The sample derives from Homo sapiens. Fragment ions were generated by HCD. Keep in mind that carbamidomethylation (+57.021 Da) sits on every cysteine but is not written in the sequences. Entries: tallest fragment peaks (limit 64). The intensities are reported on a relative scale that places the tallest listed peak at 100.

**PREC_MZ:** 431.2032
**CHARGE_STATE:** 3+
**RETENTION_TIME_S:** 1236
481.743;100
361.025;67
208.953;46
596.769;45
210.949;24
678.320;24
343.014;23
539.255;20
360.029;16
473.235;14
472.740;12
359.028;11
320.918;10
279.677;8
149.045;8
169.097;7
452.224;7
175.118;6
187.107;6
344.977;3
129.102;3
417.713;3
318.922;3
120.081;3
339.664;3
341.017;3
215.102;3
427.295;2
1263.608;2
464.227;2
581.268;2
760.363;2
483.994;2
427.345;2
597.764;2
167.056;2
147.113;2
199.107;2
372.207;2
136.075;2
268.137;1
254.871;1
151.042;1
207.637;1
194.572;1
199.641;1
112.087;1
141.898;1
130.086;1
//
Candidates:
* VDDQRPENYR: very strong, 99%
Chemical formula: C53H82N18O20
Calculated monoisotopic mass: 1290.5953 Da
Intensity explained: 45%
Assignments: y7 2+ 481.743; y9 2+ 596.769; y5 678.320; y8 2+ 539.255; y7-H2O 2+ 472.740; y3 452.224; y1 175.118; a2 187.107; y6 2+ 417.713; y5 2+ 339.664; b2 215.102; y4 581.268; immonium Y 136.075; immonium R-NH3 112.087